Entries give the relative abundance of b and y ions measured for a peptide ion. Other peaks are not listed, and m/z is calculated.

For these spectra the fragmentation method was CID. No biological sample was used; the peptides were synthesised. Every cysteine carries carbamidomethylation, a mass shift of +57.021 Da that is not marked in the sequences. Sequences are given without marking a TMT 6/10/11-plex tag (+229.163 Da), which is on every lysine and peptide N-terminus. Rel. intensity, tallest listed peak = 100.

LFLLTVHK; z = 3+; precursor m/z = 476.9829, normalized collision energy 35
257.171=84 y2++
306.705=24 y3++
343.254=3 b1
357.229=14 y4++
376.276=67 y1
413.771=4 y5++
470.313=5 y6++
490.323=4 b2
513.335=100 y2
527.337=28 b7++
543.847=2 y7++
603.407=24 b3
612.403=11 y3
713.451=6 y4
716.491=22 b4
817.539=25 b5
916.607=14 b6

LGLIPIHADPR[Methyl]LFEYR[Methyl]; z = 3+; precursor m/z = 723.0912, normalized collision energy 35
343.254=2 b1
352.198=19 y2
400.276=1 b2
456.259=1 y6++
487.323=2 b7++
504.785=100 y7++
513.360=3 b3
522.842=1 b8++
580.355=4 b9++
626.444=11 b4
628.309=2 y4
666.346=3 y10++
713.940=6 b11++
741.393=3 y5
771.415=3 y12++
827.957=1 y13++
836.581=2 b6
908.538=19 b14++
913.010=5 y15++
973.640=1 b7
990.069=2 b15++
1008.562=2 y7
1159.704=49 b9

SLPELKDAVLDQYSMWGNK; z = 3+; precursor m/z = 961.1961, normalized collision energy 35
317.202=5 b1
376.276=15 y1
430.286=11 b2
490.319=5 y2
547.340=15 y3
557.781=5 y7++
563.865=5 b6++
621.379=56 b7++
656.382=18 b4
706.432=27 b9++
733.419=22 y4
735.866=13 y10++
762.974=13 b10++
769.466=5 b5
785.400=2 y11++
820.919=100 y12++
864.460=14 y5
878.432=13 y13++
884.516=32 b12++
951.492=16 y6
966.048=2 b13++
1009.564=13 b14++
1057.061=5 y14++
1075.084=14 b15++
1113.603=9 y15++
1114.555=15 y7
1126.724=2 b6
1168.124=5 b16++
1178.125=2 y16++
1196.635=8 b17++
1226.651=32 y17++
1241.751=6 b7
1242.614=28 y8
1253.656=9 b18++
1283.193=2 y18++
1312.788=2 b8
1357.641=9 y9
1411.856=2 b9
1470.725=8 y10
1524.940=1 b10
1569.793=1 y11
1639.967=4 b11
1640.830=11 y12
1768.026=4 b12